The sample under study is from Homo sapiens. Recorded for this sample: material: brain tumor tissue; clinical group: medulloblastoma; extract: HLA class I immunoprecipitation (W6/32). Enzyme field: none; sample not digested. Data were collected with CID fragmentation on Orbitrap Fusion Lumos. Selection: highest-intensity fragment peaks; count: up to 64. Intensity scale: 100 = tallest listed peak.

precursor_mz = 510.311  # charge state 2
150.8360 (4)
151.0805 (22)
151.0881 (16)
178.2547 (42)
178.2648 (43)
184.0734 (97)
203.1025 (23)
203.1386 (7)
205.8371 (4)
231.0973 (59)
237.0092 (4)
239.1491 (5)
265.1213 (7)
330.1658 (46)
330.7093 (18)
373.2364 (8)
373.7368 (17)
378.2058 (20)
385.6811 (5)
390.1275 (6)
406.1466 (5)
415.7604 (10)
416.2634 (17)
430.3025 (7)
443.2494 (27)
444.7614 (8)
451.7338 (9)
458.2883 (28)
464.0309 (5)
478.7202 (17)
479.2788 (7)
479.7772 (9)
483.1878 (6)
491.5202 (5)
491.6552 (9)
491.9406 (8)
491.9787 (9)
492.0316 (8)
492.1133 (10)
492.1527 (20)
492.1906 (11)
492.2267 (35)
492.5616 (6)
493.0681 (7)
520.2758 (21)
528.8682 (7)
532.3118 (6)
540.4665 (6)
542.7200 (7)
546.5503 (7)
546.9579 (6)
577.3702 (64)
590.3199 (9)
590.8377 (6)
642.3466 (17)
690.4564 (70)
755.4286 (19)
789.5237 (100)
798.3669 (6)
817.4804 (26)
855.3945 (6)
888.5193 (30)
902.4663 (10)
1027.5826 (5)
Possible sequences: {"TEVIFKVAL": "99%"}
Modifications: none | Molecular formula: C49H82N10O13 | Calculated mass: 1018.6063 Da | Explained intensity: 41% | Cleavages seen: 6 of 8 | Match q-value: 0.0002 | Precursor neutral mass: 1018.607 Da | Residues whose order the peaks leave open: T1-E2, K6-V7
Ion assignments: 203.1025 (a2), 203.1386 (y2), 231.0973 (b2), 330.1658 (b3), 430.3025 (y4), 443.2494 (b4), 444.7614 (b8++), 577.3702 (y5), 590.3199 (b5), 690.4564 (y6), 789.5237 (y7), 817.4804 (b7), 888.5193 (b8)
Apparently also in the isolation window: ALSEQILM(+15.99)V, charge 2, m/z 510.28; its peaks: 265.1213 (y2), 378.2058 (y3), 642.3466 (b6), 755.4286 (b7), 902.4663 (b8)